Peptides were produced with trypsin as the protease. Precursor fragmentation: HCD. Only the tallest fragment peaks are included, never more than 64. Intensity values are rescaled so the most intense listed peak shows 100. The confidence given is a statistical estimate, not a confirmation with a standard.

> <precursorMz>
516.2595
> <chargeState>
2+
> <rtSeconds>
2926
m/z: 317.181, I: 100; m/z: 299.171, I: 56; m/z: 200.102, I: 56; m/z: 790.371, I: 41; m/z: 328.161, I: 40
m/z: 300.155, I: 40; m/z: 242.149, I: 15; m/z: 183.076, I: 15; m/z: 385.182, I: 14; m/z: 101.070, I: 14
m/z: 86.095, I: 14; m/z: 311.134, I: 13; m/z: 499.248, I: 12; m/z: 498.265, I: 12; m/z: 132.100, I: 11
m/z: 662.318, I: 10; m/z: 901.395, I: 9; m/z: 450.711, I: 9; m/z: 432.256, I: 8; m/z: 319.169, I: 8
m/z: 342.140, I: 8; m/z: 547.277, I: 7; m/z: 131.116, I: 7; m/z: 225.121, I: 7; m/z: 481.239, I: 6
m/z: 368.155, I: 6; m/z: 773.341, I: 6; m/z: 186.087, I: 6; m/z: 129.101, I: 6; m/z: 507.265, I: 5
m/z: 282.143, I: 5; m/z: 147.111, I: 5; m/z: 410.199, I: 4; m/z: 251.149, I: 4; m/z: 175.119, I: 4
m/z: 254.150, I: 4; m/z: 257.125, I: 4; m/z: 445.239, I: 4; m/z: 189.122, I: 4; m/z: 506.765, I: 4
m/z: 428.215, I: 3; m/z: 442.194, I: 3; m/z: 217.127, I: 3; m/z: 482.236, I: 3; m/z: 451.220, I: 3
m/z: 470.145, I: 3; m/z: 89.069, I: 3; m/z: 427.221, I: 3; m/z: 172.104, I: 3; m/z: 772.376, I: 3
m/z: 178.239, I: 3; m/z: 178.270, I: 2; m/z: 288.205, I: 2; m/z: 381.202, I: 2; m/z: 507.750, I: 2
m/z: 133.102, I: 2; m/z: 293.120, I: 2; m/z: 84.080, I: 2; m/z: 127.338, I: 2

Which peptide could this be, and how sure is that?
LQQDDIGSR
Reliability: secure, 99%

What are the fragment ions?
175.119 = y1, 319.169 = y3, 432.256 = y4, 547.277 = y5, 662.318 = y6, 790.371 = y7, 242.149 = b2, 773.341 = y7-NH3, 901.395 = y8-NH3, 450.711 = y8-H2O++, 225.121 = b2-NH3, 507.750 = precursor-NH3++, 86.095 = Imm-L/I, 101.070 = Imm-Q

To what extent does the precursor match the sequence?
Calc. m/z 516.2594, error +0.1 ppm.

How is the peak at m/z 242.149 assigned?
What appears at m/z 242.149 is b2, namely the first 2 residues (LQ), charge 1+.